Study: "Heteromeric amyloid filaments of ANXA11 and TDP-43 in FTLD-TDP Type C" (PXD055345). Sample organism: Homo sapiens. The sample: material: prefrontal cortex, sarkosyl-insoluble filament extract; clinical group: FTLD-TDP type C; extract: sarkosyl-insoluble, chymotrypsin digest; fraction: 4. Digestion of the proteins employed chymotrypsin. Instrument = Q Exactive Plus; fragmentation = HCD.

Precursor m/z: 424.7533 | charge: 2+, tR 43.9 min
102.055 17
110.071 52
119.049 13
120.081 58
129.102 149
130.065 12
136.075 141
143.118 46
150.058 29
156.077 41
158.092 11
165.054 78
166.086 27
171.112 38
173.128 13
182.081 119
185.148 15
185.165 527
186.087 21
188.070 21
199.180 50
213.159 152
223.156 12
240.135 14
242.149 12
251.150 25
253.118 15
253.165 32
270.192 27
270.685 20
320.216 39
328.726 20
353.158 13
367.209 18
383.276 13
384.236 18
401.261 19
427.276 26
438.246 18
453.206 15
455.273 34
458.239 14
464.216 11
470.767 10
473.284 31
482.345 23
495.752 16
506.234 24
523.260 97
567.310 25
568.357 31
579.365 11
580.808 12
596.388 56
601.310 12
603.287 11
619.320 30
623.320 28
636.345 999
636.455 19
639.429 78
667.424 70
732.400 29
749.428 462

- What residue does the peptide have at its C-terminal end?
  That is tyrosine (Y).

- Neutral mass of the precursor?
  Take the m/z, subtract 1.00728, multiply what remains by 2, and you get 847.492 Da.

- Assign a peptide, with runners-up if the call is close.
  VLLRNAY - 99%

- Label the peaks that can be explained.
  182.081 y1, 253.118 y2, 523.260 y4, 636.345 y5, 749.428 y6, 213.159 b2, 482.345 b4, 596.388 b5, 667.424 b6, 506.234 y4-NH3, 619.320 y5-NH3, 732.400 y6-NH3, 579.365 b5-NH3, 185.165 a2, 639.429 a6, 158.092 int(NA-CO), 186.087 int(NA), 270.192 int(LR), 383.276 int(LLR), 384.236 int(LRN), 455.273 int(LRNA), 136.075 imm(Y)

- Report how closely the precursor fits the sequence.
  Theory gives m/z 424.7531; the error is then +0.5 ppm.

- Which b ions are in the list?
  b2, b4, b5 and b6.

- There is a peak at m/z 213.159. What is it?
  m/z 213.159 is assigned as b2, that is, the first 2 residues (VL), charge 1+.